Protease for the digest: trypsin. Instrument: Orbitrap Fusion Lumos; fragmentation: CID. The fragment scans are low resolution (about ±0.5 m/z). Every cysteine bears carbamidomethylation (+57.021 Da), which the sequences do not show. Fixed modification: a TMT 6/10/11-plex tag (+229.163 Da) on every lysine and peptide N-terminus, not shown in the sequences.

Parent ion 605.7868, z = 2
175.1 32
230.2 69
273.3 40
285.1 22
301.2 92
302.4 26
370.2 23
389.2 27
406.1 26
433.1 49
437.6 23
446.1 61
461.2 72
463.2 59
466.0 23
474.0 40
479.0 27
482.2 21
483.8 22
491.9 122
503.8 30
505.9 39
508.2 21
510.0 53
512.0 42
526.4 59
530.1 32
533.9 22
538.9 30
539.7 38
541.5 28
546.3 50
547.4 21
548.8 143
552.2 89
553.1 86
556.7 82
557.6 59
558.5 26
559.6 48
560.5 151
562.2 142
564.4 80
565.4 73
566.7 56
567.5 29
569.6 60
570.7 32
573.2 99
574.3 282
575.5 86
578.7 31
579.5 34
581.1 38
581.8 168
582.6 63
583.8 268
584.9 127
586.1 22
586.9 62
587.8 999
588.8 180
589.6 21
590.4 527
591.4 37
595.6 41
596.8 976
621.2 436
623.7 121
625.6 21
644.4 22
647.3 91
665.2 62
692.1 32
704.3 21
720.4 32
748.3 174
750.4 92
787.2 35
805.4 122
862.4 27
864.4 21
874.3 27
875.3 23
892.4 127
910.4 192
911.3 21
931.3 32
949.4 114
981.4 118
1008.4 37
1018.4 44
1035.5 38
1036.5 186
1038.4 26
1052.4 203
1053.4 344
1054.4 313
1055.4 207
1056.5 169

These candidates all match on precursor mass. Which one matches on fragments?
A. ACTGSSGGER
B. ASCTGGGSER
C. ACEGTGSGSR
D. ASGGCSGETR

Pick C, ACEGTGSGSR.

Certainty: 0.99
Peak annotations:
175.1 → y1
273.3 → a1
301.2 → b1
389.2 → y4-17
406.1 → y4
461.2 → b2
463.2 → y5
546.3 → y6-18
547.4 → y6-18 M+1
562.2 → a3
573.2 → b3-17
590.4 → b3
591.4 → b3 M+1
596.8 → precursor-18^2+
621.2 → y7
647.3 → b4
720.4 → a5
748.3 → b5
750.4 → y8
805.4 → b6
864.4 → a7
892.4 → b7
910.4 → y9
911.3 → y9 M+1
949.4 → b8
1018.4 → b9-18
1036.5 → b9